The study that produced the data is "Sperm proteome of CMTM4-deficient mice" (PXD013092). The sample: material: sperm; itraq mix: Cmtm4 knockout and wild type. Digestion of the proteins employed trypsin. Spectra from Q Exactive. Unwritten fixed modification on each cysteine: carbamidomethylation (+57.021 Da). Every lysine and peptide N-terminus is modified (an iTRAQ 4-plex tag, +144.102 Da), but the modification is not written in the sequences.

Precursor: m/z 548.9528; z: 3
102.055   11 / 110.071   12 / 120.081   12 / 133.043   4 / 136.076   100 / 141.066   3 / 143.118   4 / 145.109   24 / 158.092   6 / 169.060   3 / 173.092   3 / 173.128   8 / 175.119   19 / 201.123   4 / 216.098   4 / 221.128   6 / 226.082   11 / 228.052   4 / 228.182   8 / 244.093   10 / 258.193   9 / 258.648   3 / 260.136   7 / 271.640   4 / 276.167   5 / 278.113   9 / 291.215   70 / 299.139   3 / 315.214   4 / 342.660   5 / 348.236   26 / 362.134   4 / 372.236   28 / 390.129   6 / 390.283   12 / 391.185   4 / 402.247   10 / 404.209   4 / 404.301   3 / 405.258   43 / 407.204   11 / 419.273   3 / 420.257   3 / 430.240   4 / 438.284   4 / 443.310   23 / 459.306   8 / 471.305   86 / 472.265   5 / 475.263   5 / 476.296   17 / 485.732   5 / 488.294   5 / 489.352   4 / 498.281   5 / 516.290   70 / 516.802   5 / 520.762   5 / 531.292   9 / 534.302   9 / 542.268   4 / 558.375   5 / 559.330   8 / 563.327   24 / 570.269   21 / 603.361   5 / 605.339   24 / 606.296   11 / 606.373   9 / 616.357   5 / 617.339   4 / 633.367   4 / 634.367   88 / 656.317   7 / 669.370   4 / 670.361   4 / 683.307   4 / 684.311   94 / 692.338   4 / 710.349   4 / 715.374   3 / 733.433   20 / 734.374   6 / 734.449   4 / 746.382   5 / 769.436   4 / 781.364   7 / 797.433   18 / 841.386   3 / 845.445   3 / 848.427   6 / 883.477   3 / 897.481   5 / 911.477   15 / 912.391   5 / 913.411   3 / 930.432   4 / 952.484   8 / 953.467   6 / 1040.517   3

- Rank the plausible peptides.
  1. DFYNPMVASGQK, 0.90

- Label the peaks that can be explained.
  120.08 [F immonium] | 136.08 [Y immonium] | 145.11 [cleaved tag] | 216.10 [internal-ASG] | 260.14 [b1] | 278.11 [internal-YN] | 291.22 [y1] | 402.25 [y2-NH3] | 407.20 [b2] | 419.27 [y2] | 472.27 [y8-H2O++] | 476.30 [y3] | 542.27 [a3] | 563.33 [y4] | 570.27 [b3] | 616.36 [y5-H2O] | 617.34 [y5-NH3] | 634.37 [y5] | 656.32 [a4] | 684.31 [b4] | 733.43 [y6] | 781.36 [b5]